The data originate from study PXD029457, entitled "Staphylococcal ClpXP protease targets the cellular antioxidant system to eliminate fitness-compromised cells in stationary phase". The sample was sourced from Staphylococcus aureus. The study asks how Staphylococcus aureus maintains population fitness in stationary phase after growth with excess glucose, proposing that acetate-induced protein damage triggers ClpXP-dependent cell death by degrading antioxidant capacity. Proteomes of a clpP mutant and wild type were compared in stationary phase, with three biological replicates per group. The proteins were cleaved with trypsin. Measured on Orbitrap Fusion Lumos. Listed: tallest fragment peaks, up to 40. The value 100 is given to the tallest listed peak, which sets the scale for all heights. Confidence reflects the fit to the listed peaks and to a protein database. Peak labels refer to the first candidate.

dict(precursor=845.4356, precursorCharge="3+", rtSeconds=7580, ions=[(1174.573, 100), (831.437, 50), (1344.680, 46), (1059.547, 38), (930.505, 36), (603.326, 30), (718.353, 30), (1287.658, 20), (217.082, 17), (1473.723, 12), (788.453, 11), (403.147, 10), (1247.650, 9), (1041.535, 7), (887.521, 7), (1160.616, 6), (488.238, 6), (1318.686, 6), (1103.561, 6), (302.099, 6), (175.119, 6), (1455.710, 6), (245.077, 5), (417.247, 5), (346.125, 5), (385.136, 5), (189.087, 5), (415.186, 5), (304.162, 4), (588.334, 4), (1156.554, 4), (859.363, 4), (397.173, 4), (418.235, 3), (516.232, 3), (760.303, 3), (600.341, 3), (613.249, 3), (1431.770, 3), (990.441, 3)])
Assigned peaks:
418.235  y(4)
588.334  y(6) +AV
788.453  y(8) +SL
887.521  y(9) +V
1160.616  y(12) +GSE
1247.650  y(13) +S
1318.686  y(14) +A
1431.770  y(15) +L
403.147  b(4)
990.441  b(9)
1287.658  b(12) +LLA
385.136  b(4)-H2O
Peptide call: GSEETPEFLLLASGSEVSLAVEAAK, probable
Modifications: none
Formula: C111H180N26O41
Calculated mass: 2533.2799 Da
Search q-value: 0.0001
Source protein: Transketolase (tkt, P66962)
Taxon: Staphylococcus aureus
Precursor neutral mass: 2533.285 Da
Specificity: one end was not made by the enzyme